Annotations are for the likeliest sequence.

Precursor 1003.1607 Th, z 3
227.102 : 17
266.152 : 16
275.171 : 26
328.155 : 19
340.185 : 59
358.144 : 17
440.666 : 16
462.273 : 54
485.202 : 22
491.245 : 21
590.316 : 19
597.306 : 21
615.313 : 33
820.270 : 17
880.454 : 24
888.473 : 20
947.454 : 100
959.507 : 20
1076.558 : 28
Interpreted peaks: 275.171 y2, 491.245 y4, 590.316 y5, 947.454 y8, 615.313 b5, 880.454 b8, 485.202 b4-NH3, 597.306 b5-H2O, 959.507 b9-H2O, 227.102 PE internal, 266.152 PPA internal, 340.185 PEL internal, 358.144 EPM internal, 462.273 PPAPV internal
ID: QFPELPPAPVPTEVAADTAEPMEVSEKQ [probable, 90%]
Mods: none | Calculated monoisotopic mass: 3006.4532 Da | Share of listed intensity explained: 82% | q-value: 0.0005 | Protein: Ubiquitin carboxyl-terminal hydrolase 14 (usp-14, Q17361) | Species: Caenorhabditis elegans | Measured neutral mass: 3006.460 Da | Stretches of unproven order: Q1-L5, P6-A8, P9-E20, P21-E23, S25-E26, K27-Q28

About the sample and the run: organism=Caenorhabditis elegans. Enzyme used for proteolysis: trypsin. Note that the data were acquired on Q Exactive HF with HCD fragmentation.